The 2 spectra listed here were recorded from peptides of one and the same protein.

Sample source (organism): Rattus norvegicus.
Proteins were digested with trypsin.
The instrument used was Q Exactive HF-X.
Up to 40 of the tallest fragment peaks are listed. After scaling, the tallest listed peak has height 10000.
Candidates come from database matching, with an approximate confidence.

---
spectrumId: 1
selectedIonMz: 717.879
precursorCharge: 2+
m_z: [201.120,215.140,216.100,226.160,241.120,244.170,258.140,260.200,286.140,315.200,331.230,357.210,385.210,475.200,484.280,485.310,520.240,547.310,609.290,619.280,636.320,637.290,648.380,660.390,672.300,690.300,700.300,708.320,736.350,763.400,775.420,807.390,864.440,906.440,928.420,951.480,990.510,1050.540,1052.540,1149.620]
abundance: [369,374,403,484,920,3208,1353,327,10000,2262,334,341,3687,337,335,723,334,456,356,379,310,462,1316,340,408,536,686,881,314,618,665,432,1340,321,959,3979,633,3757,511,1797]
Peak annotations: 244.17 y_2; 315.20 y_3; 485.31 y_5; 648.38 y_6; 763.40 y_7; 864.44 y_8; 951.48 y_9; 1050.54 y_10; 1149.62 y_11; 286.14 b_3; 385.21 b_4; 484.28 b_5; 258.14 a_3
Top candidate: DAVVVSTDYGLAPK, secure

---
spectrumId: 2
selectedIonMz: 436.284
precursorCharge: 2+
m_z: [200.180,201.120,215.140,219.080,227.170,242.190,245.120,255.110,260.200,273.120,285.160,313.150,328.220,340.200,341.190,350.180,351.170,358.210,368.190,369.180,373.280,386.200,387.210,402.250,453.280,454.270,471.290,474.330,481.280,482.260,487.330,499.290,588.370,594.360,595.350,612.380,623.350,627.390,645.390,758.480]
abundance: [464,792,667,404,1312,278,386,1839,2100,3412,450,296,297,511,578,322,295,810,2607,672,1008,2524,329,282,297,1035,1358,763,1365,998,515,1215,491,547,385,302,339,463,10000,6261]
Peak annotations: 260.20 y_2; 373.28 y_3; 474.33 y_4; 588.37 y_5; 645.39 y_6; 758.48 y_7; 499.29 b_5; 612.38 b_6; 627.39 y_6-H2O; 481.28 b_5-H2O; 482.26 b_5-NH3; 594.36 b_6-H2O; 595.35 b_6-NH3; 215.14 internal TL; 255.11 internal GNT-H2O; 273.12 internal GNT
Top candidate: ILGNTLLK, secure

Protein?
Arylacetamide deacetylase (Aadac, Q9QZH8).

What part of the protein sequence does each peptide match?
ILGNTLLK (33-40), DAVVVSTDYGLAPK (136-149).

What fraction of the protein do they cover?
Of 398 residues, they cover 22 (6%).